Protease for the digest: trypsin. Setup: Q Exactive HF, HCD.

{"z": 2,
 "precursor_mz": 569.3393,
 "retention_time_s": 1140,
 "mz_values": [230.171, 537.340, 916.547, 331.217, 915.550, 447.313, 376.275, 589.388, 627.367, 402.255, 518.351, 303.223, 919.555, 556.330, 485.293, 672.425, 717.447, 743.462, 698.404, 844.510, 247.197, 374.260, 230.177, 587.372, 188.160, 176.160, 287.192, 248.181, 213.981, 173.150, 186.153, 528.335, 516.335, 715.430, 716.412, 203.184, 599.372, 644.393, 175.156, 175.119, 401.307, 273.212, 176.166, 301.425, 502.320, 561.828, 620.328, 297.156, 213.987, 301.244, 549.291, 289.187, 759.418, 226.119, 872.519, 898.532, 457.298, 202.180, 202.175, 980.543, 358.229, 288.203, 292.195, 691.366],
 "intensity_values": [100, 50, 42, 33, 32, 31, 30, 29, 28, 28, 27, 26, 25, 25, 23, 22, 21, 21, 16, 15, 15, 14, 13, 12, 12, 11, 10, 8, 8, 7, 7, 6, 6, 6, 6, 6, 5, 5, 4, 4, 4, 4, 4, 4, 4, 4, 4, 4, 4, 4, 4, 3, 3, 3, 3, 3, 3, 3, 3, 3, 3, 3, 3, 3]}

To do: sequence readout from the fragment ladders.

Given a precursor m/z of 569.3393 and a charge of 2+, the neutral mass equals 1136.664 Da.

y ladder from the C-terminus, baseline water + proton = 19.018:
y1 376.275: +357.257 = K(+229.16)
y2 447.313: +71.038 = A
y3 518.351: +71.038 = A
y4 589.388: +71.037 = A
Final y -> MH+: 548.28 = residues not identified by this step

b series, read from the N-terminus, starting from a proton (1.007):
b1 331.217: +330.210 = T with the terminal +229.16
b2 402.255: +71.038 = A
b3 549.291: +147.036 = M(+15.99)
b4 620.328: +71.037 = A
b5 691.366: +71.038 = A
Last b ion to whole peptide (MH+, less water): 428.29 = a mass that would fit A + K(+229.16)

matched_peptide = (tmt)-TAM(ox)AAAK(tmt); calculated_mass = 1136.663 Da.

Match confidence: 99%
Fragment ions: intact tag = 230.171, a1 = 303.223, b1 = 331.217, a2 = 374.260, y1 = 376.275, b2 = 402.255, y2 = 447.313, b3-CH4SO = 485.293, y3 = 518.351, precursor-CH4SO++ = 537.340, b3 = 549.291, b4-CH4SO = 556.330, y4 = 589.388, b4 = 620.328, b5-CH4SO = 627.367, y5-CH4SO = 672.425, b5 = 691.366, b6-CH4SO = 698.404, y6-CH4SO = 743.462